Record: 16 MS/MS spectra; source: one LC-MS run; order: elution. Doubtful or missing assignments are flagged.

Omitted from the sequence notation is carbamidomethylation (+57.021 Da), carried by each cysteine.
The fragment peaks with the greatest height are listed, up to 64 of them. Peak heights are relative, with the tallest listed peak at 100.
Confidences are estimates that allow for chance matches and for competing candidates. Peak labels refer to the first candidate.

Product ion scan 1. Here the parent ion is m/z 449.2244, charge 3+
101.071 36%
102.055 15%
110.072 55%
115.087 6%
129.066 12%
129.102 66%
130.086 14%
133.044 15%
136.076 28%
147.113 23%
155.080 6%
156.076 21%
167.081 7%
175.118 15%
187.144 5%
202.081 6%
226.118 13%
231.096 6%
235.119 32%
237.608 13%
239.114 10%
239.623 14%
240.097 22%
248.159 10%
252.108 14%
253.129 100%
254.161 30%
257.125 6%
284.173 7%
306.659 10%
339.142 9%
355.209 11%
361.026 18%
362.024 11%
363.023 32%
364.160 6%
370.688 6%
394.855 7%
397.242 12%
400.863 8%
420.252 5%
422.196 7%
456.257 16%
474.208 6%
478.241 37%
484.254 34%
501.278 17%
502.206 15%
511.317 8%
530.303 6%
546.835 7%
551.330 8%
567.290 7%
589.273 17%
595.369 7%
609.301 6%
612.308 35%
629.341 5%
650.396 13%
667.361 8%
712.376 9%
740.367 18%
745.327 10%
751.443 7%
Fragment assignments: nothing assigned
Call: not identified

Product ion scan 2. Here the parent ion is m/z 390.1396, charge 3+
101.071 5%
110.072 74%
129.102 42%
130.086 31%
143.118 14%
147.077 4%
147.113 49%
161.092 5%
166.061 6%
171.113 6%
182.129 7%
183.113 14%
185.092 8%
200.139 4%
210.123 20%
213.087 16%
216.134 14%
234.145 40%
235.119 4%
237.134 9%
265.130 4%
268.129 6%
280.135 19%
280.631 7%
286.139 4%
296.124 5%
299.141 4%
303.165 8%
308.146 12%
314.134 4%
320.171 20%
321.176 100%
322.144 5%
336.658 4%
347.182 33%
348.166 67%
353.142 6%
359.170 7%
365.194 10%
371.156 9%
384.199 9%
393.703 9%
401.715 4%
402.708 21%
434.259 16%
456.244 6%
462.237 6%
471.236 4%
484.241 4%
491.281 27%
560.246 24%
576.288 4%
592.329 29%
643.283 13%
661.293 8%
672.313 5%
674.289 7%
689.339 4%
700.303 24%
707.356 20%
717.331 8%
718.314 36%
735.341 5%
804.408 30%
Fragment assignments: nothing assigned
Call: unidentified
Part of the spectrum fits: QVHPDTGISSK [z=3] - y1 147.113, y2 234.145, y3 321.176, b3 365.194, y4 434.259, y5 491.281, y6 592.329, y7 707.356, b7 735.341, y8 804.408

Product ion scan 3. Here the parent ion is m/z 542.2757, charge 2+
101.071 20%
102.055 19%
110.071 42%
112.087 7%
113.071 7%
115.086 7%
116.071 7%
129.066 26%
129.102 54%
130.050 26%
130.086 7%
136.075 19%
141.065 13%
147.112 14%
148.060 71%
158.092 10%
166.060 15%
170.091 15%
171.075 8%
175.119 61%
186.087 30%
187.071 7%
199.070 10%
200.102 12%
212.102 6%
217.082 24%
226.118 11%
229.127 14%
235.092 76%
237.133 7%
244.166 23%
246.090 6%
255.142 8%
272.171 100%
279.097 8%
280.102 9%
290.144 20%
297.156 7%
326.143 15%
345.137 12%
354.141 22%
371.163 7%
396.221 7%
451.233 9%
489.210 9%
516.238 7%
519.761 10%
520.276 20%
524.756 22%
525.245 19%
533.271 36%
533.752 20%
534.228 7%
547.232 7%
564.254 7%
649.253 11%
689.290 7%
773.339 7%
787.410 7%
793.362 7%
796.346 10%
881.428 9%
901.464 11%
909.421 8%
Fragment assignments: nothing assigned
Call: unknown

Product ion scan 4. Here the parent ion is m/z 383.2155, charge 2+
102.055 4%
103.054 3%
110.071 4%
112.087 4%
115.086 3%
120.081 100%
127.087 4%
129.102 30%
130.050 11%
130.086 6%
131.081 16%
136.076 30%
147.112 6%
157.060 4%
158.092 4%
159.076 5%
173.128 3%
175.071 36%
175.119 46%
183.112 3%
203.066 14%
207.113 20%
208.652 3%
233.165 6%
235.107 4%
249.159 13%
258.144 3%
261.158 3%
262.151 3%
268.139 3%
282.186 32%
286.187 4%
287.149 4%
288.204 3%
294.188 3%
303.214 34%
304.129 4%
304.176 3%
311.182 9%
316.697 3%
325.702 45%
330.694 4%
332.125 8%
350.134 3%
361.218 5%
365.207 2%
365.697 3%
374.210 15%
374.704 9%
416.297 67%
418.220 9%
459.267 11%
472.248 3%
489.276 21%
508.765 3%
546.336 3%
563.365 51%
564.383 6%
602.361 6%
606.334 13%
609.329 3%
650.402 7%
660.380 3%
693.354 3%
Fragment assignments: nothing assigned
Call: unknown

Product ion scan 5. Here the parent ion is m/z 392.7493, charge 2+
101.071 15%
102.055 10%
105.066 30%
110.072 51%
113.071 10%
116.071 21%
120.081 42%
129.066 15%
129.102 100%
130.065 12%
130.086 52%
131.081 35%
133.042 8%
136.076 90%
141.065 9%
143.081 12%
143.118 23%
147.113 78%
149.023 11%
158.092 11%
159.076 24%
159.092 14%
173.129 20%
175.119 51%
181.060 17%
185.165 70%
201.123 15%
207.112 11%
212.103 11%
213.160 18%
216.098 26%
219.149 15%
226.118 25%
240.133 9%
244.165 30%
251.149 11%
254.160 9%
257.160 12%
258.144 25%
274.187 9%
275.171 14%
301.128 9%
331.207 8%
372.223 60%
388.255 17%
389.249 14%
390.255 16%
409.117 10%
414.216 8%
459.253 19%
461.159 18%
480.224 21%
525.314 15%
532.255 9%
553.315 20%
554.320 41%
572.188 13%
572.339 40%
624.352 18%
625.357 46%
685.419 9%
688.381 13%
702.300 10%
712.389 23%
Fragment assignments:
- 147.113: y1
- 275.171: y2
- 372.223: y3
- 459.253: y4
- 572.339: y5
- 685.419: y6
- 213.160: b2
- 129.102: y1-18
- 130.086: y1-17
- 257.160: y2-18
- 258.144: y2-17
- 185.165: a2
- 101.071: imm Q
Call: VILSPQK, probability 98%

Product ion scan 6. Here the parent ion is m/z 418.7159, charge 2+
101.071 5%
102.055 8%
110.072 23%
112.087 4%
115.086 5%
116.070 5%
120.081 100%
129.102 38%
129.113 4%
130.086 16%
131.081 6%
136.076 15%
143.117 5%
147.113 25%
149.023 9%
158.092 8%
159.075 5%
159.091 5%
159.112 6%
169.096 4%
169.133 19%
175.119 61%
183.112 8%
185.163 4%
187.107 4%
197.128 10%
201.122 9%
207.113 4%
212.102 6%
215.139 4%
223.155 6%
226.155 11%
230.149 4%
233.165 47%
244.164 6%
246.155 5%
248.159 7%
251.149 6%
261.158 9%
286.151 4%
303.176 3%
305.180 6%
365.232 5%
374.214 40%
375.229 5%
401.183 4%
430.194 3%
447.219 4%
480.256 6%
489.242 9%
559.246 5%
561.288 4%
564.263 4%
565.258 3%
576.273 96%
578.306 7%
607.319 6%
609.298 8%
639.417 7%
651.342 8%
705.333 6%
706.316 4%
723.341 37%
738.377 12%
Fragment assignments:
- 175.119: y1
- 303.176: y2
- 374.214: y3
- 489.242: y4
- 576.273: y5
- 723.341: y6
- 261.158: b2
- 158.092: y1-17
- 286.151: y2-17
- 559.246: y5-17
- 705.333: y6-18
- 706.316: y6-17
- 233.165: a2
- 101.071: imm Q
- 112.087: imm R-17
- 120.081: imm F
- 129.113: imm R
Call: LFSDAQR, probability 98%

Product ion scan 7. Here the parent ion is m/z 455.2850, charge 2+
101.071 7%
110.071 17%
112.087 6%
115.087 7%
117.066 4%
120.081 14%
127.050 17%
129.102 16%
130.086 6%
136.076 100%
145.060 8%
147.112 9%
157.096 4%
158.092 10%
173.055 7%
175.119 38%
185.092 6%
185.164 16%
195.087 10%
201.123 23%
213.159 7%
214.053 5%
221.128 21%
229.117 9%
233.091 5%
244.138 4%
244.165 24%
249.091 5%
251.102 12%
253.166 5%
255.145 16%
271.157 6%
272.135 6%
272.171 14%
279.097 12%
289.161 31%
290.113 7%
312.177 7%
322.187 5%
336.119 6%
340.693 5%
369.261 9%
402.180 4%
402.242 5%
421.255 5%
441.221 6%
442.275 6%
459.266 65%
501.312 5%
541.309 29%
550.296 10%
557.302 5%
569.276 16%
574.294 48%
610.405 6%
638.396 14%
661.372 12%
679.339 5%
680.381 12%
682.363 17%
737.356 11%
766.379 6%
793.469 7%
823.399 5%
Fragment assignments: nothing assigned
Call: unassigned
Part of the spectrum fits: GDYDGIGGR [z=2] - b2 173.055, y1 175.119, y3 289.161, b3 336.119, y5 459.266, y6 574.294, y7 737.356

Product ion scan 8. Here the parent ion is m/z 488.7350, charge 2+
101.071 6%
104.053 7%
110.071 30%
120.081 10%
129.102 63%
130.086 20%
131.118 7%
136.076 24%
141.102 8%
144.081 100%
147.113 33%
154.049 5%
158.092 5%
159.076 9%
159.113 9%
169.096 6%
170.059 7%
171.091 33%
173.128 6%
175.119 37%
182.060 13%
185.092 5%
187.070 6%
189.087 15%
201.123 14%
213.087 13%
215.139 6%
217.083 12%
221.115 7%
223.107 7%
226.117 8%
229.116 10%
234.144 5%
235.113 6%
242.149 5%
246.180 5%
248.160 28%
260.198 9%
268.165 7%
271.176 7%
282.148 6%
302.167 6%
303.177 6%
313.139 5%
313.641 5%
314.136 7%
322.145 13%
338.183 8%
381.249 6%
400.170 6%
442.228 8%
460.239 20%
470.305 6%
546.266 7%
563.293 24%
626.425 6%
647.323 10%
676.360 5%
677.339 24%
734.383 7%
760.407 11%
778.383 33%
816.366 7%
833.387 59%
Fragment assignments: nothing assigned
Call: unassigned

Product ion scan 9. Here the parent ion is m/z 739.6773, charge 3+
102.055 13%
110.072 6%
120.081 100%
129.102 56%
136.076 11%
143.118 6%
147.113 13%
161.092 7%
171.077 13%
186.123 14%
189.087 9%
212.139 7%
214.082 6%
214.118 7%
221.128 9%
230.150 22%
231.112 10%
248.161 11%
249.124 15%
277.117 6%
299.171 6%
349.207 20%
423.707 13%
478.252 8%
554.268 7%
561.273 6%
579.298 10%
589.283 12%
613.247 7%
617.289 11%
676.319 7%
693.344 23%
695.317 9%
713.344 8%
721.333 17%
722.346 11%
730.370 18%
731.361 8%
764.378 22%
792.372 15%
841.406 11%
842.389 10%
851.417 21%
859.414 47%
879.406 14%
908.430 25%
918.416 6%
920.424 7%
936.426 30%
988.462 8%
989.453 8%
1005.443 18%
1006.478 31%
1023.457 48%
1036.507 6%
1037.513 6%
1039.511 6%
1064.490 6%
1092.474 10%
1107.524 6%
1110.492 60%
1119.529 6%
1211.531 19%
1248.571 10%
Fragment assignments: nothing assigned
Call: no confident match

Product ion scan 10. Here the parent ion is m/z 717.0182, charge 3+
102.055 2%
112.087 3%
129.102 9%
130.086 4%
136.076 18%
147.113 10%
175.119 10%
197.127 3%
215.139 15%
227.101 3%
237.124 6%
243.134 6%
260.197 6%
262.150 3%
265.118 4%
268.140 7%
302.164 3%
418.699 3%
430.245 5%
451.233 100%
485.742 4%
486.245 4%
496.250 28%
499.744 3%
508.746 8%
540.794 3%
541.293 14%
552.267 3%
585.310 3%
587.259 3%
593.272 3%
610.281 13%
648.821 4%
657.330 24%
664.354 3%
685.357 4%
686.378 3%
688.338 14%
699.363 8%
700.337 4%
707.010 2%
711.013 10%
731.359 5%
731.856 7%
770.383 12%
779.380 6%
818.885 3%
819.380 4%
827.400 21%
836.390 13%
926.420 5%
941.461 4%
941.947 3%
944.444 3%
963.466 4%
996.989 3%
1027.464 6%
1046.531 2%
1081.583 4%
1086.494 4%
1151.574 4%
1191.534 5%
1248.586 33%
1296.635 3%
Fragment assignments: nothing assigned
Call: unassigned

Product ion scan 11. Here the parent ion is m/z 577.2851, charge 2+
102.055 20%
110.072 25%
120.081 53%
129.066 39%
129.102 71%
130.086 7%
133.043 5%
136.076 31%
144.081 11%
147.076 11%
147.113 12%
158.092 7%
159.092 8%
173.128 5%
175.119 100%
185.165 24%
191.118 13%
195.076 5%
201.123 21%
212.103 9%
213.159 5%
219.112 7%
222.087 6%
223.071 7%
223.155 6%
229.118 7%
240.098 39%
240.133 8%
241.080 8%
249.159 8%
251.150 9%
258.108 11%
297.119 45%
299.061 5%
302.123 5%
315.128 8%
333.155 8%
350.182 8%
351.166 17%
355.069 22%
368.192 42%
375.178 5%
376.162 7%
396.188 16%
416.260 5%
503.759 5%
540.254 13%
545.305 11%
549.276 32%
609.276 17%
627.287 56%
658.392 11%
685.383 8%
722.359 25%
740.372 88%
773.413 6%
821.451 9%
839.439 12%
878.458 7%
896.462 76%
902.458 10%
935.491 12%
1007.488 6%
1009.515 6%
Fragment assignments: nothing assigned
Call: no reliable match

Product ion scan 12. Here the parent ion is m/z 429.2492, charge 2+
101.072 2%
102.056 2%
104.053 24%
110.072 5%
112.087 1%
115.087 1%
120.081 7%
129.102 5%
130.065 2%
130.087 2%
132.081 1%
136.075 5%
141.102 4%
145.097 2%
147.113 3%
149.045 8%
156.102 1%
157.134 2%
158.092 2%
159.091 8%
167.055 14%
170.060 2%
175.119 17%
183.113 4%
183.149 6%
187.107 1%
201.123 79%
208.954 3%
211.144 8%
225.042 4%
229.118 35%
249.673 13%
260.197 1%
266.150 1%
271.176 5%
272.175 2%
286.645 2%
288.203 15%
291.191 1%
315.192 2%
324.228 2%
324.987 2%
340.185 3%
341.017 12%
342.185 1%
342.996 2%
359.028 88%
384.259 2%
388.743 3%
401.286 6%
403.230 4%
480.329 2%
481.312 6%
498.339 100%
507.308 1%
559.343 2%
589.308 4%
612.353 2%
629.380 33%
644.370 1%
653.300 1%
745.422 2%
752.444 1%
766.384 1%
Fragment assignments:
- 175.119: y1
- 288.203: y2
- 401.286: y3
- 498.339: y4
- 249.673: y4^2+
- 629.380: y5
- 315.192: y5^2+
- 229.118: b2
- 158.092: y1-17
- 271.176: y2-17
- 384.259: y3-17
- 480.329: y4-18
- 481.312: y4-17
- 612.353: y5-17
- 201.123: a2
- 183.149: internal PL-28
- 211.144: internal PL
- 324.228: internal PLL
- 342.185: internal LMP
- 104.053: imm M
- 112.087: imm R-17
Call: DLMPLLR, probability 85%

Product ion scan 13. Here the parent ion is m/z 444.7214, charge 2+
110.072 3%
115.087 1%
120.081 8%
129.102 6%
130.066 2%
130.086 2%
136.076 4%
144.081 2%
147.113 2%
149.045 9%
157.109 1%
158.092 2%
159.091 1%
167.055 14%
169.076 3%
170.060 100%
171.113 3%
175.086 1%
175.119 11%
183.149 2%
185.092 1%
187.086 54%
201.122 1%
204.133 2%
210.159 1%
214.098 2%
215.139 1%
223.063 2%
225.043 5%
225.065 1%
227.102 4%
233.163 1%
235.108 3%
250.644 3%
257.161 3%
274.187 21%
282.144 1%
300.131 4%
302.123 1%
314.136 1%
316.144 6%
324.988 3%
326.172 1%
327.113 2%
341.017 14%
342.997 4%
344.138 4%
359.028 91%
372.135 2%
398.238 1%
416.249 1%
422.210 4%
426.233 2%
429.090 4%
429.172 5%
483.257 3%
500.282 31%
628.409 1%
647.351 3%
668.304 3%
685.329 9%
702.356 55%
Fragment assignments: nothing assigned
Call: no reliable match

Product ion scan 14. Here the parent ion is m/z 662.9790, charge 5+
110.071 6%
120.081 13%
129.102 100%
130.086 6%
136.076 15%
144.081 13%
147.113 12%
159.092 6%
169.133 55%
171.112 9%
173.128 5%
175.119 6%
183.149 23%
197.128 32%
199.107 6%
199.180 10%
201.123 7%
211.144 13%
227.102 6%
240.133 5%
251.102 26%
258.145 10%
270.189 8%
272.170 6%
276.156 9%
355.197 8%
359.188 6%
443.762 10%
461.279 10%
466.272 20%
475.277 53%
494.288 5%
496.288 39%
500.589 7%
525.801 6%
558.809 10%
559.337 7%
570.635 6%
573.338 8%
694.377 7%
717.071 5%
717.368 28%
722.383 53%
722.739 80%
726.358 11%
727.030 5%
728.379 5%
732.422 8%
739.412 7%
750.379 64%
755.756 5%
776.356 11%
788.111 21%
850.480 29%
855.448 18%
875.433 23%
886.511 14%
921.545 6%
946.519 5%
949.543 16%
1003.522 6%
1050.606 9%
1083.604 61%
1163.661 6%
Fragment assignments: nothing assigned
Call: unknown

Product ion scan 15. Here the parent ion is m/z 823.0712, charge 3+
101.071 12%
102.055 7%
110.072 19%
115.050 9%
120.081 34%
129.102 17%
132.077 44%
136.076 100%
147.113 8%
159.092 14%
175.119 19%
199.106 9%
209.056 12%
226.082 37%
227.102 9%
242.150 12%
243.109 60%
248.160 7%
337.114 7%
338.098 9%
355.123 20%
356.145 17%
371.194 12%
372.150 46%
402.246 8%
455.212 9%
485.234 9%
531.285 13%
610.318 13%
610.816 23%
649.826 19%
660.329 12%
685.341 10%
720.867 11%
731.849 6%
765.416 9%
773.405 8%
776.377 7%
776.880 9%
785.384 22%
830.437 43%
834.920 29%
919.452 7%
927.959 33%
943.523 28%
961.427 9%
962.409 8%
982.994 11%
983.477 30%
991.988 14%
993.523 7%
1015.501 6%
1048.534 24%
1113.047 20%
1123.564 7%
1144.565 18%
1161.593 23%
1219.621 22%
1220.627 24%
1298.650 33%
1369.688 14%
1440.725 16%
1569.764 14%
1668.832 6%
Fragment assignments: nothing assigned
Call: no reliable match

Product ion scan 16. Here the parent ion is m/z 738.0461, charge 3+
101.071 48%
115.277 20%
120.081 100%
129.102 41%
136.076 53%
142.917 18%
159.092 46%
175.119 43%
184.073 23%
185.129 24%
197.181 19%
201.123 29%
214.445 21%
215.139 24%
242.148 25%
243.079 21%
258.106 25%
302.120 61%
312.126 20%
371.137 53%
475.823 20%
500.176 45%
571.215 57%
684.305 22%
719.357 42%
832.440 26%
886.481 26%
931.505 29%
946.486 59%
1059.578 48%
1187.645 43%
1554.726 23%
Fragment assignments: nothing assigned
Call: unidentified

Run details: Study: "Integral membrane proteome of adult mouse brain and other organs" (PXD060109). The biological source of the sample is Mus musculus. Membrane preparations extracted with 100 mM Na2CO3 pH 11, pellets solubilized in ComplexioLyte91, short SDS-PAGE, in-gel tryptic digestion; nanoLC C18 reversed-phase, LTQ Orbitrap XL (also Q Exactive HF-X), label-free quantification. Recorded for this sample: genotype: wild type; material: spleen; extract: integral membrane fraction (carbonate-extracted); time: adult. Enzyme: trypsin.